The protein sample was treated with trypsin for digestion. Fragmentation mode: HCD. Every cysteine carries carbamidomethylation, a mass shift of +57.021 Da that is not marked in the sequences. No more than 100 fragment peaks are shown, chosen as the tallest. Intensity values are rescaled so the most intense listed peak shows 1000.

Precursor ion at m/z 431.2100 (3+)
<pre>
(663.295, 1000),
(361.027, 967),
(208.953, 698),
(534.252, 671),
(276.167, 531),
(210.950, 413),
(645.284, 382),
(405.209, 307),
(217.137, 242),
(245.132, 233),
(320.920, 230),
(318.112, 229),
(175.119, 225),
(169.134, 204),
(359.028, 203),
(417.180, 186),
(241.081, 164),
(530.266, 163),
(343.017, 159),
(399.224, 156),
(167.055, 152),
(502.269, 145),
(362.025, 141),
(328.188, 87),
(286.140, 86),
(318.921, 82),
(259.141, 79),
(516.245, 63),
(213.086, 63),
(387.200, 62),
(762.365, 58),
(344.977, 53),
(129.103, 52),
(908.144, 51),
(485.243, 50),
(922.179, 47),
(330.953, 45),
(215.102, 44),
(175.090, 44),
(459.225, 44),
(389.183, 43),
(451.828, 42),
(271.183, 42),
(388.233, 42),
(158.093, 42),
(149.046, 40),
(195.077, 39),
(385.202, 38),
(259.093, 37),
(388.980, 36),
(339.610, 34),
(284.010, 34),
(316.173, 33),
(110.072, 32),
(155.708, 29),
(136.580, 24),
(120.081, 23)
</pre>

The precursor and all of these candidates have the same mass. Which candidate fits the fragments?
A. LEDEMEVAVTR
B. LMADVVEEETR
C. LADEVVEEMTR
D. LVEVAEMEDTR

Result: B, LMADVVEEETR.

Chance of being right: 99%
Annotation: 158.093 -> y1-NH3, 175.119 -> y1, 215.102 -> int(DV), 217.137 -> a2, 241.081 -> int(EE-H2O), 245.132 -> b2, 259.093 -> int(EE), 259.141 -> y2-NH3, 276.167 -> y2, 286.140 -> int(ADV), 316.173 -> b3, 318.112 -> int(MAD), 328.188 -> int(VVE), 387.200 -> y3-H2O, 405.209 -> y3, 417.180 -> int(MADV), 502.269 -> a5, 516.245 -> y4-H2O, 530.266 -> b5, 534.252 -> y4, 645.284 -> y5-H2O, 663.295 -> y5, 762.365 -> y6